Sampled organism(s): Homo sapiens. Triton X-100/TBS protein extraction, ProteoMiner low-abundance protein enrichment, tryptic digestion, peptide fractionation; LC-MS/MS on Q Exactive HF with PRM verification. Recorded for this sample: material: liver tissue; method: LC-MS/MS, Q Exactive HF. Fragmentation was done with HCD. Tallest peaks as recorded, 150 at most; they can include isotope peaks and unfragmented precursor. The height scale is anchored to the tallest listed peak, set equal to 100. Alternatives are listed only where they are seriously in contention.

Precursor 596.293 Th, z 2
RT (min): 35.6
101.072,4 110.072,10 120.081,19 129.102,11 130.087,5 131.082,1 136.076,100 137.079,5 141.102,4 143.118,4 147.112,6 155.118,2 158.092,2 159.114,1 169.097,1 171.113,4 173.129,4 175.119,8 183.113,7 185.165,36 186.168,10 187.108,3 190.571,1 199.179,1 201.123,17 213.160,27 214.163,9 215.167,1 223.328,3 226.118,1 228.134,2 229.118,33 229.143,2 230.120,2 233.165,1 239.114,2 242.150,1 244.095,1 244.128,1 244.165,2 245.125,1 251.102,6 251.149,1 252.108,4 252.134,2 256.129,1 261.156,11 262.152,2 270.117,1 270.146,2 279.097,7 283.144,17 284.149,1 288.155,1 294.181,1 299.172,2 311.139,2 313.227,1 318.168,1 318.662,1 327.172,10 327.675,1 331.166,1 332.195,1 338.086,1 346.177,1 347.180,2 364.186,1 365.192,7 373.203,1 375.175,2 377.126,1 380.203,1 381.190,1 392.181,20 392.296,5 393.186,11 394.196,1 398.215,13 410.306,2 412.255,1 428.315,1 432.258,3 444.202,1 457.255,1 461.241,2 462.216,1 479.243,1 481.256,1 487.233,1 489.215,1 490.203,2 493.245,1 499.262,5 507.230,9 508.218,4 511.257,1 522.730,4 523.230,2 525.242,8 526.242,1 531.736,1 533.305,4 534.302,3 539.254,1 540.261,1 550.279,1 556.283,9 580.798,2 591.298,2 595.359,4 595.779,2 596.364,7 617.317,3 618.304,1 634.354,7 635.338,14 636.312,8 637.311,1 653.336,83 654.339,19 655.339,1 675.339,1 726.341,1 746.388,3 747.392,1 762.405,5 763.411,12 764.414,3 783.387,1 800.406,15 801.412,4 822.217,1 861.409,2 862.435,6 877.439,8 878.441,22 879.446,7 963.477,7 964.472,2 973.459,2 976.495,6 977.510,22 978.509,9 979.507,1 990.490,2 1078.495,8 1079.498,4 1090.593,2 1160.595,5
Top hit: IDYFPGTHNK (99%)
Molecular formula: C55H78N14O16
Calculated monoisotopic mass: 1190.5720 Da
Intensity explained: 55%
Bonds covered: 9 of 9
Measured neutral mass: 1190.571 Da
Order not shown by the fragments: none
Ion assignments: 136.076 is imm Y | 653.336 is y_6 | 229.118 is b_2 | 392.181 is b_3 | 120.081 is imm F | 654.339 is y_6 13C | 283.144 is int. YF-28 | 201.123 is a_2 | 800.406 is y_7 | 398.215 is y_3 | 129.102 is y_1-18 | 393.186 is int. PGTH | 261.156 is y_2 | 110.072 is imm H | 327.172 is y_6^2 | 507.230 is int. PGTHN | 556.283 is y_5 | 1078.495 is y_9 | 279.097 is int. DY | 963.477 is y_8 | 251.102 is int. DY-28 | 147.112 is y_1 | 137.079 is imm Y 13C | 130.087 is y_1-17 | 499.262 is y_4 | 1079.498 is y_9 13C | 801.412 is y_7 13C | 252.108 is int. HN | 311.139 is int. YF | 964.472 is y_8 13C | 230.120 is b_2 13C | 239.114 is int. TH | 327.675 is y_6^2 13C | 244.128 is y_2-17 | 539.254 is b_4 | 481.256 is y_4-18 | 381.190 is y_3-17 | 511.257 is a_4 | 284.149 is int. YF-28 13C | 318.168 is y_6-18^2 | 256.129 is int. PGT | 655.339 is y_6 13C2 | 380.203 is y_3-18 | 364.186 is a_3 | 318.662 is y_6-17^2
Likely also present: VSTVAGIGIQGTDKEGGAK, charge 3, m/z 596.65; its peaks: 187.108 is b_2 | 288.155 is b_3 | 332.195 is y_4 | 990.490 is y_10 | 1160.595 is y_12